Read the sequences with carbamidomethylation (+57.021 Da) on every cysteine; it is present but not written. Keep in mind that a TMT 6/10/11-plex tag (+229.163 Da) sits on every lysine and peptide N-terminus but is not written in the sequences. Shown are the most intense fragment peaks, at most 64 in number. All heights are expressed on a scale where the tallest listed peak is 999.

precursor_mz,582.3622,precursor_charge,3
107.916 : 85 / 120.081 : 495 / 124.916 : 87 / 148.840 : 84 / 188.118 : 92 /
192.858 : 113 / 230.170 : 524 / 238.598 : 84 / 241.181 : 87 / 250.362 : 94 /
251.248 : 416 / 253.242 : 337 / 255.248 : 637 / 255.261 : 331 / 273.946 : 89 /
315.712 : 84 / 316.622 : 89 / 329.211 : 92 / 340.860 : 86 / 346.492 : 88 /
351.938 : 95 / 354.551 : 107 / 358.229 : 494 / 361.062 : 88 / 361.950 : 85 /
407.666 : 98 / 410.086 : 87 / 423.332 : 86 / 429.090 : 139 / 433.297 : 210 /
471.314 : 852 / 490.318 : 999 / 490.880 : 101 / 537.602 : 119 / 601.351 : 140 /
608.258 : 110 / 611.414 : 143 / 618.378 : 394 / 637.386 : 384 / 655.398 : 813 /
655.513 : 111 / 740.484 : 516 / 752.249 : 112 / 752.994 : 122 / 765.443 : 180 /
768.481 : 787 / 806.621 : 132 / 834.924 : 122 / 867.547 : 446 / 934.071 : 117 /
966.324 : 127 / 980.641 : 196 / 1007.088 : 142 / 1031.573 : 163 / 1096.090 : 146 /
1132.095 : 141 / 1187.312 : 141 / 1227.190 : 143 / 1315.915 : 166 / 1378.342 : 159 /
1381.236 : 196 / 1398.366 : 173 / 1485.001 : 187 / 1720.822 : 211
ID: QLPSLVLFQGGK
Est. probability: 99%
Modifications: only the fixed ones | Molecular formula: C76[13C]8H139N17[15N]2O20 | Mass error: -0.3 ppm | Cleavages seen: 9 of 11 | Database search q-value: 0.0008 | Neutral mass: 1744.065 Da | Residues whose order the peaks leave open: P3-S4, G11-K12
Identified fragments: 120.08 = F immonium, 230.17 = tag ion, 358.23 = b1, 433.30 = y2, 471.31 = b2, 490.32 = y3, 601.35 = y4-NH3, 618.38 = y4, 637.39 = b4-H2O, 655.40 = b4, 740.48 = a5, 765.44 = y5, 768.48 = b5, 867.55 = b6, 980.64 = b7

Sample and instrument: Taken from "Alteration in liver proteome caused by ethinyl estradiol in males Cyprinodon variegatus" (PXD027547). The sample is from Cyprinodon variegatus. Experimental condition: run type: fraction series; material: liver; sex: male; TMT mix: 5 ethinyl estradiol 100 ng/L pools and 5 solvent control (DMSO) pools; time: 7 days exposure. The sample was digested using trypsin. The instrument was LTQ Orbitrap Elite.